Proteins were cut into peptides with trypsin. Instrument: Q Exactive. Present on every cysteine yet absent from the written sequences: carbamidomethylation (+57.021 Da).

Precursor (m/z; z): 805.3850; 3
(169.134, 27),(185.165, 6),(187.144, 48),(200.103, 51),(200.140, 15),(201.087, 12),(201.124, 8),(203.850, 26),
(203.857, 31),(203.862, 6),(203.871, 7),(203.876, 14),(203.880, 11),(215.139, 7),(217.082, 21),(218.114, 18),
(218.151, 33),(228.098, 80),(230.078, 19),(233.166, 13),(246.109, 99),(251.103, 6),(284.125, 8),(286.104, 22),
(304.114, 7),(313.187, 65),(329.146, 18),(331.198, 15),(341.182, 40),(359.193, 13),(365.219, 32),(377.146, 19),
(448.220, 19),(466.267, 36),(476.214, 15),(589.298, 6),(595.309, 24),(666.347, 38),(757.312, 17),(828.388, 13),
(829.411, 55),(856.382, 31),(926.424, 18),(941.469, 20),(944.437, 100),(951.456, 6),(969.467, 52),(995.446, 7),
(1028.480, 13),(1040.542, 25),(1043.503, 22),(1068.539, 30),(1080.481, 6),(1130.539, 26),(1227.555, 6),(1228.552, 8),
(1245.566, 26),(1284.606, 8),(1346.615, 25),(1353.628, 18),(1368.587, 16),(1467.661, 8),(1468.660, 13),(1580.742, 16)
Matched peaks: 187.144 (int TI-CO), 200.140 (y2-H2O), 201.087 (int AE), 201.124 (y2-NH3), 215.139 (int TI), 217.082 (int TD), 218.114 (a3), 218.151 (y2), 228.098 (b3-H2O), 246.109 (b3), 286.104 (int TDS-H2O), 304.114 (int TDS), 331.198 (a4), 341.182 (b4-H2O), 359.193 (b4), 365.219 (y3), 466.267 (y4), 595.309 (y5), 666.347 (y6), 757.312 (b7), 828.388 (a8), 829.411 (y7), 856.382 (b8), 926.424 (y8-H2O), 941.469 (a9), 944.437 (y8), 951.456 (b9-H2O), 969.467 (b9), 1028.480 (y18^2+), 1040.542 (a10), 1043.503 (y9), 1068.539 (b10), 1130.539 (y10), 1227.555 (y11-H2O), 1228.552 (y11-H2O iso1), 1245.566 (y11), 1284.606 (b12), 1346.615 (y12), 1353.628 (b13-H2O)
Top candidate: SGTIFDNVLVTDSVDYAETFAK and a sodium ion in place of a proton (+21.982 Da), position not fixed by the fragments
Conf.: fairly high, 90%